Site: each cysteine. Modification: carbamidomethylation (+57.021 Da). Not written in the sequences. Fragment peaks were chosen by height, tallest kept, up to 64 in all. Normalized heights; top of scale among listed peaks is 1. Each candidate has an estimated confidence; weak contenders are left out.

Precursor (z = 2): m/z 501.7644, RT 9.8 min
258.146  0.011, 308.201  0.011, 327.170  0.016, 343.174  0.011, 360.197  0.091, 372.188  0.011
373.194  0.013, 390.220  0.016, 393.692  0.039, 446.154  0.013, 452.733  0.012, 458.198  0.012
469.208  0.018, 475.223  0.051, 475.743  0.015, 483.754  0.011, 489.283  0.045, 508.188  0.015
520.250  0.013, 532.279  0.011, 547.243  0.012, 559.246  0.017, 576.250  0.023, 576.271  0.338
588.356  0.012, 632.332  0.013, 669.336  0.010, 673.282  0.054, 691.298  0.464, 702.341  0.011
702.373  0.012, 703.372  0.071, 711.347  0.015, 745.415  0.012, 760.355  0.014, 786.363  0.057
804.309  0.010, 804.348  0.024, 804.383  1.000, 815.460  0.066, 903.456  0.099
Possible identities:
1) VVLDTDNAR (confidence 0.99)
Calculated monoisotopic mass: 1001.5142 Da
Precursor error: +0.1 ppm
Matched intensity: 79%
Organism: Akkermansia muciniphila
Precursor neutral mass: 1001.514 Da
Peaks accounted for: y(3)-NH3 at 343.174; y(3) at 360.197; y(7)-H2O²⁺ at 393.692; y(4)-NH3 at 458.198; y(4) at 475.223; y(5)-NH3 at 559.246; y(5) at 576.271; y(6)-H2O at 673.282; y(6) at 691.298; y(7) at 804.383; y(8) at 903.456

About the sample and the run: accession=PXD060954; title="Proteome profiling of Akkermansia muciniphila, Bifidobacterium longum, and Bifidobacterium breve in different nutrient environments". Taxon: Akkermansia muciniphila ATCC BAA-835. Sample conditions: strain: ATCC BAA-835; treatment: monoculture; medium: BHI base medium; material: cell pellet; time: 24 h. Peptides were produced with trypsin as the protease. For these measurements the instrument was timsTOF Pro.